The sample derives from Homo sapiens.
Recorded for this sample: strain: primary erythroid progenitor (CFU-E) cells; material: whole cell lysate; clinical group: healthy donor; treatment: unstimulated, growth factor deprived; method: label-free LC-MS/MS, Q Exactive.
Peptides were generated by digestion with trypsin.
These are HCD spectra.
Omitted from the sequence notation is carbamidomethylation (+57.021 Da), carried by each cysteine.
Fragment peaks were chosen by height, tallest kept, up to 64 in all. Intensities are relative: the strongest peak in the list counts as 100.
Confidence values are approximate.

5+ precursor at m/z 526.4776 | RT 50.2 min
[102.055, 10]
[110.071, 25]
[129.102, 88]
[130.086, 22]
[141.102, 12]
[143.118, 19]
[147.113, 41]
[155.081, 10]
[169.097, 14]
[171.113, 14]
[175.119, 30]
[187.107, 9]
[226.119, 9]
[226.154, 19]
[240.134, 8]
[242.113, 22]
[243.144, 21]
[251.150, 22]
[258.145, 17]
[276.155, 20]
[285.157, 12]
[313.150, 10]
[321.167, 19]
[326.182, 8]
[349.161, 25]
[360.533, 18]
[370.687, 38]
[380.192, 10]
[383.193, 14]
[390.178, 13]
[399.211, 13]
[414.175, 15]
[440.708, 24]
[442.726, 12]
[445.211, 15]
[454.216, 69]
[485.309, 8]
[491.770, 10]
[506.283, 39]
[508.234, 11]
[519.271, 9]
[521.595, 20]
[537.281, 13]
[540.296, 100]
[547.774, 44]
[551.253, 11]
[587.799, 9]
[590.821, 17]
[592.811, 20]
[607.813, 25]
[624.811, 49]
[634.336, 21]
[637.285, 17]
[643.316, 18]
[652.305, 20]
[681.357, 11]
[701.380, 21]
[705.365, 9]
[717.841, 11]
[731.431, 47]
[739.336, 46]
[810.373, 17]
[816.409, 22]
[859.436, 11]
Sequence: GGKM(ox)PGGPKPGGGPGLSTPGGHPKPPHR
Probability correct: 90%
Precursor error: +0.5 ppm
Backbone bonds with an ion: 11 of 27
Interpreted peaks: y10^2+ (540.30), b15^2+ (624.81), y6 (731.43), b13^2+ (547.77), y4 (506.28), y1 (175.12), imm(H) (110.07), internal PGGH (349.16), y12^2+ (634.34), b3 (243.14), y10^3+ (360.53), internal GLS (258.15), y11^2+ (590.82), b7-CH4SO (537.28), b4 (390.18), b16^2+ (681.36), internal TPGG (313.15), y9^2+ (491.77), b3-NH3 (226.12), b4-CH4SO (326.18), internal GLS-H2O (240.13)